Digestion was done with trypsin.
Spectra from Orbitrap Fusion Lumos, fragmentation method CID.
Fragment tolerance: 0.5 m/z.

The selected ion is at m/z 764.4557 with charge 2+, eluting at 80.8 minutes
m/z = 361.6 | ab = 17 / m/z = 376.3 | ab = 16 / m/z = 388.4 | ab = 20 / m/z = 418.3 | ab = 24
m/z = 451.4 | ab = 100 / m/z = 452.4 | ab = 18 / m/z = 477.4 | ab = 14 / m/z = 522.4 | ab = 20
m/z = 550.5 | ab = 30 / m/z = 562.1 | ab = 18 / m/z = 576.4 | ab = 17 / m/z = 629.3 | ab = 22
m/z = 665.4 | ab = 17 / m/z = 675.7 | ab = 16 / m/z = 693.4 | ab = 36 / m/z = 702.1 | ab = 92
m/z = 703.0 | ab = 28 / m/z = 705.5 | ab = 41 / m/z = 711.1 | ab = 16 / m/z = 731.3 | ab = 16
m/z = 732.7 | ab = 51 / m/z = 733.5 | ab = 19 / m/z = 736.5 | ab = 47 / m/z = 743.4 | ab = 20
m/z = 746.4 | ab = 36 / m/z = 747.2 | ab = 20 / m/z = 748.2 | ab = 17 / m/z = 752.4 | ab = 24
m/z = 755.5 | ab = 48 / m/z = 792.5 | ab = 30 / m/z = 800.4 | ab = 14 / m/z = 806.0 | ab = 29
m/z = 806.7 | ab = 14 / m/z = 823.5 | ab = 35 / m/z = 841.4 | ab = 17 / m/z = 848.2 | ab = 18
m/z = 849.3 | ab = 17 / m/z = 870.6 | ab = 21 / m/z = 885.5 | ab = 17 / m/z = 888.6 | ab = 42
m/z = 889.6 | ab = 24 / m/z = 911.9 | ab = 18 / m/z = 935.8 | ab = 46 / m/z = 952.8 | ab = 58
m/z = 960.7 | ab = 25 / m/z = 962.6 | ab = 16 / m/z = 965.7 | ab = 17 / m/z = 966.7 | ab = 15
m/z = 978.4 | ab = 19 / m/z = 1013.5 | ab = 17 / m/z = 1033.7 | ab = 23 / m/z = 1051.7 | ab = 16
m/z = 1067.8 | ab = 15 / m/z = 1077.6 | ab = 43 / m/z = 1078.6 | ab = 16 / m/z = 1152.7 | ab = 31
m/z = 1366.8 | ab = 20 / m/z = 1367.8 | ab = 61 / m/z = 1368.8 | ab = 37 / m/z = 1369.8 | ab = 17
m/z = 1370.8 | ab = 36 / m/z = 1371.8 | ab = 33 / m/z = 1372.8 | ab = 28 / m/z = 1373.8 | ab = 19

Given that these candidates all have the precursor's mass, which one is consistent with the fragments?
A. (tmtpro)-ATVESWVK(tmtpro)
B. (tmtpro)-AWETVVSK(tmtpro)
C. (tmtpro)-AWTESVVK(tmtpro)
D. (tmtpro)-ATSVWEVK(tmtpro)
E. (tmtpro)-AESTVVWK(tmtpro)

Final answer: A, (tmtpro)-ATVESWVK(tmtpro). Count of matched b and y ions: 14 for A, 9 for B, 11 for C, 10 for D and 9 for E.

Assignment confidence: firm, 99%
Ions assigned:
b1	376.3
y1	451.4
y1 isotope	452.4
b2	477.4
y2	550.5
b3	576.4
b4	705.5
y3	736.5
prec-18(2+)	755.5
b5	792.5
y4	823.5
y5	952.8
b6	978.4
y6-18	1033.7
y6	1051.7
b7	1077.6
b7 isotope	1078.6
y7	1152.7